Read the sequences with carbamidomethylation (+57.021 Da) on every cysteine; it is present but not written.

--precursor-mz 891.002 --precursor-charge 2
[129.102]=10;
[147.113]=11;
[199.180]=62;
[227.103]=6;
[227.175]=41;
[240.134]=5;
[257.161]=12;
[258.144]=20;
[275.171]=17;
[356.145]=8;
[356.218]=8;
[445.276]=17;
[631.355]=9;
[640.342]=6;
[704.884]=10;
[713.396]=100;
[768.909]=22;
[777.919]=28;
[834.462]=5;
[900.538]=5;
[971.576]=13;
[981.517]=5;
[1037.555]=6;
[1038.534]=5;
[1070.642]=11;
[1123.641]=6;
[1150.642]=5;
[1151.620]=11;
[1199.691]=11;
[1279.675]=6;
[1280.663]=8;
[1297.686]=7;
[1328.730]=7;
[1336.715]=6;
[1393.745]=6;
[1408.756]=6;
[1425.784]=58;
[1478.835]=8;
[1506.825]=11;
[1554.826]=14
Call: LIEPEEVARLWGIQK
Estimated confidence: 99%
Modifications: none
Chemical formula: C82H133N21O23
Theoretical neutral mass: 1779.9883 Da
Backbone bonds with an ion: 14 of 14
Peak labels: y1 = 147.11, y2 = 275.17, y4 = 445.28, y5 = 631.36, y7 = 900.54, y8 = 971.58, y9 = 1070.64, y10 = 1199.69, y11 = 1328.73, y12 = 1425.78, y12²⁺ = 713.40, y13 = 1554.83, y13²⁺ = 777.92, y14²⁺ = 834.46, b2 = 227.18, b3 = 356.22, b9 = 1037.56, b10 = 1150.64, b11 = 1336.72, b12 = 1393.75, b13 = 1506.83, y1-H2O = 129.10, y2-H2O = 257.16, y2-NH3 = 258.14, y12-NH3 = 1408.76, y12-NH3²⁺ = 704.88, y13-H2O²⁺ = 768.91, a2 = 199.18, a13 = 1478.84, int(EP) = 227.10, int(EPE) = 356.15

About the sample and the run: Experimental condition: run type: standard. Fragmentation | HCD. Origin: chemical peptide synthesis.